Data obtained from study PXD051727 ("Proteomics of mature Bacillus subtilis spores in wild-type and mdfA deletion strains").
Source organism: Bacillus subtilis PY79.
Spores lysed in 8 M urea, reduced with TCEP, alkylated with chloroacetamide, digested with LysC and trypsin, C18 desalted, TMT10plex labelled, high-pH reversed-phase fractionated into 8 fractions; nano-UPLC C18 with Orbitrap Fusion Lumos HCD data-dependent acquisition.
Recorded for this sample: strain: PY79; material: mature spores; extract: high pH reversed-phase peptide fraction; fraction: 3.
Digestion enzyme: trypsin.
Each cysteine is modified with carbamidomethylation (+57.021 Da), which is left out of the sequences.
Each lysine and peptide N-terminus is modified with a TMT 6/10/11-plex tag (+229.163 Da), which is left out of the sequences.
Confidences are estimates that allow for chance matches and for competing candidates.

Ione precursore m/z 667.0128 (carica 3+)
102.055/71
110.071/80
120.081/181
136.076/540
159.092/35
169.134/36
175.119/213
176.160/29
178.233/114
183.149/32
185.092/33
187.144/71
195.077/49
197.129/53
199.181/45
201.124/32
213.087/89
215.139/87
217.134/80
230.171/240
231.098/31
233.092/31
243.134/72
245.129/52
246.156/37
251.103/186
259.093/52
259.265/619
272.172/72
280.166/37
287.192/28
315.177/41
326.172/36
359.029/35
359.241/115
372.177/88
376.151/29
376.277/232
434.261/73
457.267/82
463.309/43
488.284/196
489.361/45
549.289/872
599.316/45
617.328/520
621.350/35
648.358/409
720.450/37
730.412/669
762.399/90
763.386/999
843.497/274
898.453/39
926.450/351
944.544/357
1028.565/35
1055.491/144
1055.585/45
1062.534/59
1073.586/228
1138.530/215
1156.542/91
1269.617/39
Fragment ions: 175.119 [y1] | 246.156 [y2] | 359.241 [y3] | 488.284 [y4] | 617.328 [y5] | 730.412 [y6] | 843.497 [y7] | 944.544 [y8] | 1073.586 [y9] | 287.192 [b1] | 434.261 [b2] | 549.289 [b3] | 648.358 [b4] | 763.386 [b5] | 926.450 [b6] | 1055.491 [b7] | 1156.542 [b8] | 1269.617 [b9] | 599.316 [y5-H2O] | 1055.585 [y9-H2O] | 1138.530 [b8-H2O] | 898.453 [a6] | 187.144 [TL-CO internal] | 197.129 [TL-H2O internal] | 213.087 [ET-H2O internal] | 215.139 [TL internal] | 231.098 [ET internal] | 243.134 [IE internal] | 259.093 [EE internal] | 372.177 [IEE internal] | 457.267 [ETLI internal] | 102.055 [imm. E] | 120.081 [imm. F] | 136.076 [imm. Y] | 230.171 [whole tag]
First choice: GFDVN[Deamidated]YETLIEEIAR (very high)
Modified residues: deamidation on N5
Monoisotopic mass: 1998.0149 Da
Explained intensity: 77%
Backbone bonds with an ion: 14 of 14
Species: Bacillus subtilis